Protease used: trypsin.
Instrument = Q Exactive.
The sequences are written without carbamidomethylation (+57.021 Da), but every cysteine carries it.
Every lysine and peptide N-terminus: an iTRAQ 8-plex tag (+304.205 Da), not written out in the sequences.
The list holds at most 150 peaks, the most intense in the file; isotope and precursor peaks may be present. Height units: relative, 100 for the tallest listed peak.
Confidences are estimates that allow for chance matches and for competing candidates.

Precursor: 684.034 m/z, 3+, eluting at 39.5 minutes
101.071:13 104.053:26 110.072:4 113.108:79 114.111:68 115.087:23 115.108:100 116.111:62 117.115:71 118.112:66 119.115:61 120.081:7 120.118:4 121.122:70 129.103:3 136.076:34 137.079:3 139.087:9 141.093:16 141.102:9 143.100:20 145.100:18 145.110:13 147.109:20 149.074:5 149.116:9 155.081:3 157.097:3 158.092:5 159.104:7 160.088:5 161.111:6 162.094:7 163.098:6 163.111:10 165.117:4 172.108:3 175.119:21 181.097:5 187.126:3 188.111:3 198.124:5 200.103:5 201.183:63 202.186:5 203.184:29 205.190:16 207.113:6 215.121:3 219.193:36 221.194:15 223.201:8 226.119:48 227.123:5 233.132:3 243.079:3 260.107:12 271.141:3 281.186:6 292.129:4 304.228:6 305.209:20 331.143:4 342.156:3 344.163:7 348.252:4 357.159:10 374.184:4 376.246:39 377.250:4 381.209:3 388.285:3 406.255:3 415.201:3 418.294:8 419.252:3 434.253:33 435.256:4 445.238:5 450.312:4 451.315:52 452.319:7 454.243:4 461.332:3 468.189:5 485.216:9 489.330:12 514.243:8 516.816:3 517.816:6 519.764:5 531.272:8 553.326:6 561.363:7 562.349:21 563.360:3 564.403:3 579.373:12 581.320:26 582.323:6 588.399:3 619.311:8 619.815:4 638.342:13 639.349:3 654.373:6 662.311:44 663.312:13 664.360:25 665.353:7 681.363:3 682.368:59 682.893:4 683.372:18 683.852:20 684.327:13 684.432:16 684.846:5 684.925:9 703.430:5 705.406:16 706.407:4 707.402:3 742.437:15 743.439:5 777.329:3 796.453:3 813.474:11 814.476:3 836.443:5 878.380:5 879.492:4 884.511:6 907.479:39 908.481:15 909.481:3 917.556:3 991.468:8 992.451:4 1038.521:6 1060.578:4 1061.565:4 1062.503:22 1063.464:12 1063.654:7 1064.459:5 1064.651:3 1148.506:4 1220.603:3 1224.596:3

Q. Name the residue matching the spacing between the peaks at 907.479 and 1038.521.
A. The gap is 131.042, which matches methionine (M), residue mass 131.040.

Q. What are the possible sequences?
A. {"EFTPQMQAAYQK": "99%"}

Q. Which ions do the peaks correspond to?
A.
451.32	y(1)
579.37	y(2)
742.44	y(3)
813.47	y(4)
884.51	y(5)
434.25	b(1)
581.32	b(2)
682.37	b(3)
907.48	b(5)
1038.52	b(6)
561.36	y(2)-H2O
562.35	y(2)-NH3
796.45	y(4)-NH3
664.36	b(3)-H2O
406.26	a(1)
553.33	a(2)
654.37	a(3)
271.14	int QAA
331.14	int MQA
357.16	int PQM
485.22	int PQMQ
101.07	Imm-Q
104.05	Imm-M
136.08	Imm-Y
305.21	tag ion
113.11	tag reporter
114.11	tag reporter
115.11	tag reporter
116.11	tag reporter
117.12	tag reporter
118.11	tag reporter
119.12	tag reporter
120.12	tag reporter
121.12	tag reporter
137.08	Imm-Y 13C
435.26	b(1) 13C
452.32	y(1) 13C
582.32	b(2) 13C
683.37	b(3) 13C
743.44	y(3) 13C
814.48	y(4) 13C
908.48	b(5) 13C
909.48	b(5) 13C2

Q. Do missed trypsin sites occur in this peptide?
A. No missed cleavages.

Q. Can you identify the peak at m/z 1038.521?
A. At m/z 1038.521: b(6), corresponding to the first 6 residues (EFTPQM), charge 1+.

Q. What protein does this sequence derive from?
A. Hemoglobin subunit delta (HBD, P02042), residues 122 to 133.